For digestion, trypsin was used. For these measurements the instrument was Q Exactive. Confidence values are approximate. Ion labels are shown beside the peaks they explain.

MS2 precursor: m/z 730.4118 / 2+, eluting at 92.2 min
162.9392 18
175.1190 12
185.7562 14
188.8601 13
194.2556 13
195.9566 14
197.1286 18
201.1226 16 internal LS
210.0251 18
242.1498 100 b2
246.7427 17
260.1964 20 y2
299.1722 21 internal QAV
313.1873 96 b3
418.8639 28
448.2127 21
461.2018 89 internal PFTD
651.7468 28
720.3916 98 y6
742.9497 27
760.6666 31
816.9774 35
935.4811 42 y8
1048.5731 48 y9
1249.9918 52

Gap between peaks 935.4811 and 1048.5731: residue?
A difference of 113.0920 is observed; it matches leucine or isoleucine (L/I), residue mass 113.0841.

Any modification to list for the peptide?
No, none to report.

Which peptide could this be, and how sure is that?
LQAVLSQPFTDLK
Estimated confidence: very strong, 99%
Not ruled out: n/a

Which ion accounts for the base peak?
The signal at m/z 242.1498 corresponds to b2, namely the first 2 residues (LQ), charge 1+.